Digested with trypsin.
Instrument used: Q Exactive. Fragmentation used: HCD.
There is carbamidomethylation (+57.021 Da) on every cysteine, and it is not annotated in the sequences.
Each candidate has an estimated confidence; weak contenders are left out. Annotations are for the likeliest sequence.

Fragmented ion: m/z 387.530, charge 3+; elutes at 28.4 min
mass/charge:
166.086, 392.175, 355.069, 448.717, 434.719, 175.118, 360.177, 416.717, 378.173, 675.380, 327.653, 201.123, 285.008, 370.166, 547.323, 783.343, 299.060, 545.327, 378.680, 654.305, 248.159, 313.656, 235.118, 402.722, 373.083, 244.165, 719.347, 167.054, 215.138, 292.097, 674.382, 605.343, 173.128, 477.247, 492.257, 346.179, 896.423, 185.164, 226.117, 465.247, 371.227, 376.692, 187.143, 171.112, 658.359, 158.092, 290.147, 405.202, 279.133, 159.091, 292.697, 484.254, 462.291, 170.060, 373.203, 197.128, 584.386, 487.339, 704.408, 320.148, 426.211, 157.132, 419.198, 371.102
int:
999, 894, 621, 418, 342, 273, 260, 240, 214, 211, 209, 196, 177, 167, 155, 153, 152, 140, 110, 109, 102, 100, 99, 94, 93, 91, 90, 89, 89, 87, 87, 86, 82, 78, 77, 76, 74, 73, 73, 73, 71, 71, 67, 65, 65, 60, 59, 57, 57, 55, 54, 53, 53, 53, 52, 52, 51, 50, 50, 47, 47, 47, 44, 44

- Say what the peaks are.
  y1 at 166.086, b3 at 292.097, b6 at 654.305, b6^2 at 327.653, b7 at 783.343, b7^2 at 392.175, b8 at 896.423, b8^2 at 448.717, b7-CH4SO at 719.347, int PHEL at 477.247, int KPHE at 492.257

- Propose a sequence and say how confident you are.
  SGM[+15.9949]KPHELVF 95%

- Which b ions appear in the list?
  b3, b6, b7 and b8.

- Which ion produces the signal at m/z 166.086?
  Peak at m/z 166.086, assigned y1: the last residue (F), charge 1+.